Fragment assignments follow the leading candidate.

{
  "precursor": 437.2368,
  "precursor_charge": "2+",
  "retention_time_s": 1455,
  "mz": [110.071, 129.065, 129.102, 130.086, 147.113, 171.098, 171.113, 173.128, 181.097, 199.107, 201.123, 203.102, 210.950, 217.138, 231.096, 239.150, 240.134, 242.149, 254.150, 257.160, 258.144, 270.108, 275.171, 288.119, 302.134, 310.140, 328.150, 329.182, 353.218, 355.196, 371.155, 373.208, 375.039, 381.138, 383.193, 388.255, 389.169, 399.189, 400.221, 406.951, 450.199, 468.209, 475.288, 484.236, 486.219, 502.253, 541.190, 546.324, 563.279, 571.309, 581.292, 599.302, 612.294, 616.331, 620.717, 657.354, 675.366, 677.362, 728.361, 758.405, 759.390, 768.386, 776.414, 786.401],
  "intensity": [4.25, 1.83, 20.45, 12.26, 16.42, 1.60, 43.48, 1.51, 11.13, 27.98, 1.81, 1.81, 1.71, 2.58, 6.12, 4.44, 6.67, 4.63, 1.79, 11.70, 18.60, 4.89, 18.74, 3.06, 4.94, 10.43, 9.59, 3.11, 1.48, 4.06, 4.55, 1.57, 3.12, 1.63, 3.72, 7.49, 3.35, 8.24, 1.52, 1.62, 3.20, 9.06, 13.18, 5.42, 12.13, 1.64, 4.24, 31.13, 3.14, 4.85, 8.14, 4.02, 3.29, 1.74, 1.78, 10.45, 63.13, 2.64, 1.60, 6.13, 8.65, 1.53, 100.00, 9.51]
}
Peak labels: 129.102 y1-H2O | 130.086 y1-NH3 | 147.113 y1 | 171.113 a2 | 173.128 int(SL-CO) | 181.097 b2-H2O | 199.107 b2 | 201.123 int(SL) | 203.102 int(TE-CO) | 231.096 int(TE) | 242.149 int(LQ) | 257.160 y2-H2O | 258.144 y2-NH3 | 270.108 int(EAS-H2O) | 275.171 y2 | 288.119 int(EAS) | 302.134 int(TEA) | 310.140 b3-H2O | 328.150 b3 | 329.182 y6-H2O++ | 388.255 y3 | 389.169 int(TEAS) | 399.189 b4 | 400.221 int(ASLQ) | 468.209 b5-H2O | 475.288 y4 | 486.219 b5 | 546.324 y5 | 571.309 a6 | 581.292 b6-H2O | 599.302 b6 | 657.354 y6-H2O | 675.366 y6 | 758.405 y7-H2O | 759.390 y7-NH3 | 776.414 y7
Best candidate: PTEASLQK (99%)
Molecular formula: C37H64N10O14
Calculated mass: 872.4603 Da
Precursor error: -1.5 ppm
Source protein: Beta-taxilin (TXLNB, Q8N3L3)

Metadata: Species: Homo sapiens. The peptide ions were fragmented by HCD.